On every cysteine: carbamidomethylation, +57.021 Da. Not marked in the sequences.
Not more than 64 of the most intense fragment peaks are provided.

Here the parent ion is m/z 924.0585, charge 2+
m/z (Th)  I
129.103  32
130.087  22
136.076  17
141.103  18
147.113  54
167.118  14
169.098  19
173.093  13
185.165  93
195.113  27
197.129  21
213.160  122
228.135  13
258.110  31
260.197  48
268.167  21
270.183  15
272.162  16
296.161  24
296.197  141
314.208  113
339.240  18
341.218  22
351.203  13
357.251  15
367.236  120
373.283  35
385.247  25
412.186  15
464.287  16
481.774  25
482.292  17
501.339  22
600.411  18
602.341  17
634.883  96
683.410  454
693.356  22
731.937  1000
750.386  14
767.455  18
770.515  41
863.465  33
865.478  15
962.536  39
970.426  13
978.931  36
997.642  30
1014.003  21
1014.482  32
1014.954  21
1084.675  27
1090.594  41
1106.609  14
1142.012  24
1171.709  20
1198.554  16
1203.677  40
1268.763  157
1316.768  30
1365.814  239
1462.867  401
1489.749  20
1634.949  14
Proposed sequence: VITAPPPSSGGIGLVQLLK 0.99
Chemical formula: C85H147N21O24
Calculated mass: 1846.0928 Da
Intensity explained: 84%
Residues whose order the peaks leave open: V1-I2, G10-I12, G13-L14
Fragment matches:
| m/z | ion |
|---|---|
| 147.113 | y1 |
| 260.197 | y2 |
| 373.283 | y3 |
| 501.339 | y4 |
| 600.411 | y5 |
| 770.515 | y7 |
| 997.642 | y10 |
| 1084.675 | y11 |
| 1171.709 | y12 |
| 1268.763 | y13 |
| 634.883 | y13 2+ |
| 1365.814 | y14 |
| 683.410 | y14 2+ |
| 1462.867 | y15 |
| 731.937 | y15 2+ |
| 767.455 | y16 2+ |
| 1634.949 | y17 |
| 213.160 | b2 |
| 314.208 | b3 |
| 385.247 | b4 |
| 129.103 | y1-H2O |
| 130.087 | y1-NH3 |
| 296.197 | b3-H2O |
| 367.236 | b4-H2O |
| 464.287 | b5-H2O |
| 185.165 | a2 |
| 357.251 | a4 |
| 141.103 | int. AP-CO |
| 167.118 | int. PP-CO |
| 169.098 | int. AP |
| 173.093 | int. TA |
| 195.113 | int. PP |
| 228.135 | int. VQ |
| 270.183 | int. GLV |
| 341.218 | int. LVQ |

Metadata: The sample originates from Burkholderia sp. H5.7(2011). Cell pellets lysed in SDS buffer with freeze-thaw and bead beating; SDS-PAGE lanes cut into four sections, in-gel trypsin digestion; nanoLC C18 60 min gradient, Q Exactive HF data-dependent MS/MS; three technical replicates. Protease: trypsin.